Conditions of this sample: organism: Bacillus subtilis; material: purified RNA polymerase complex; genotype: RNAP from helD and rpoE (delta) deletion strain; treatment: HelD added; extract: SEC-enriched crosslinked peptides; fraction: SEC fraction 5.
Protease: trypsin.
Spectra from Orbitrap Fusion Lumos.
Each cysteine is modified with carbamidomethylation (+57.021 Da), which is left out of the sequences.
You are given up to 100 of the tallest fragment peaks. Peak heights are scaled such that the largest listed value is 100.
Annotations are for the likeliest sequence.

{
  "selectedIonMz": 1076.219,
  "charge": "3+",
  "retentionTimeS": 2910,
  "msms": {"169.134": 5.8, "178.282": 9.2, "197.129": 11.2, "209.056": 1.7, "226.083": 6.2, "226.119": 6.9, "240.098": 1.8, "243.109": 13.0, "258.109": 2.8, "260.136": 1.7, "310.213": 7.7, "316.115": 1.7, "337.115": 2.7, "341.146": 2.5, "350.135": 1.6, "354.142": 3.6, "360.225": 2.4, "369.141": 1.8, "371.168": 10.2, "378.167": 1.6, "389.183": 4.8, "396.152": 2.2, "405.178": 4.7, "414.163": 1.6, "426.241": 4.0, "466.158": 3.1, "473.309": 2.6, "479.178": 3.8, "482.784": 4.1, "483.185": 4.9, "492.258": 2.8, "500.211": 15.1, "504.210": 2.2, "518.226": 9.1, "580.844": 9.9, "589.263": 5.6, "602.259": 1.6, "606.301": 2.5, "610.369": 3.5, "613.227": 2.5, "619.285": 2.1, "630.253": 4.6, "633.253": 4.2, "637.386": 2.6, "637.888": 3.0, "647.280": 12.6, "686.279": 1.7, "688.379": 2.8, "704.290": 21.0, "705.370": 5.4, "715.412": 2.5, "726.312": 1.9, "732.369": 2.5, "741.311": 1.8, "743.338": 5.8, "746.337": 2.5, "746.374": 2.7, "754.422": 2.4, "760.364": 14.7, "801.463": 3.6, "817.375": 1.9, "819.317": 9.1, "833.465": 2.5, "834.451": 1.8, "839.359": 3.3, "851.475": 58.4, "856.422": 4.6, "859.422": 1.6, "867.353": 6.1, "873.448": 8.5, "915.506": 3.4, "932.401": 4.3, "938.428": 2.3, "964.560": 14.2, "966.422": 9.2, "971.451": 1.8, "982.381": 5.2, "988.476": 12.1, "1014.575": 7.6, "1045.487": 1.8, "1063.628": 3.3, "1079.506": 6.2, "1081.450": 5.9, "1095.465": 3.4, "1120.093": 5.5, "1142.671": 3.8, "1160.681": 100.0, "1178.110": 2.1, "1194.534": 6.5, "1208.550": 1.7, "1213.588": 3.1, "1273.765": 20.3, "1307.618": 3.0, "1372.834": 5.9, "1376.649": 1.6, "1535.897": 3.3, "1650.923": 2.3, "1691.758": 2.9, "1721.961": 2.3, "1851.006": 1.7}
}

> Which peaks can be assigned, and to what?
169.13,internal PV-CO
197.13,internal PV
226.08,b_2-NH3
226.12,internal PQ
240.10,internal QE-H2O
243.11,b_2
258.11,internal QE
310.21,internal VIP
316.12,internal EAD
341.15,internal DPQ
350.14,internal ADY
354.14,b_3-NH3
360.23,y_3
371.17,b_3
378.17,internal DYV
389.18,internal PQY
405.18,internal QEF
426.24,y_8++
473.31,y_4
479.18,internal YEAD
482.78,y_9++
483.19,b_4-NH3
492.26,internal PGSHL
500.21,b_4
504.21,internal DPQY
518.23,internal PQYE
580.84,y_11++
589.26,internal PQYEA
606.30,internal PGSHLN
610.37,y_5
619.29,a_5
630.25,b_5-NH3
637.39,y_12++
637.89,y_12++ 13C
647.28,b_5
704.29,internal PQYEAD
732.37,a_6
743.34,b_6-NH3
754.42,y_7
760.36,b_6
833.47,y_8-H2O
834.45,y_8-NH3
851.48,y_8
856.42,b_7-NH3
873.45,b_7
964.56,y_9
971.45,b_8-NH3
988.48,b_8
1063.63,y_10
1120.09,y_20++
1142.67,y_11-H2O
1160.68,y_11
1213.59,b_10
1273.77,y_12
1372.83,y_13
1376.65,b_11
1535.90,y_14
1650.92,y_15
1691.76,b_14
1721.96,y_16
1851.01,y_17

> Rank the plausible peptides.
NQQEFILDPQYEADYVIPVLPGSHLNVK
Conf.: 99%

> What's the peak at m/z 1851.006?
Identity of m/z 1851.006: y_17 - the last 17 residues (EADYVIPVLPGSHLNVK), charge 1+.

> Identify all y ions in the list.
y3, y4, y5, y7, y8, y9, y10, y11, y12, y13, y14, y15, y16, y17 and y20.

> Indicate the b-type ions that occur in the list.
b2, b3, b4, b5, b6, b7, b8, b10, b11 and b14.

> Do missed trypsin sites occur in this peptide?
None present.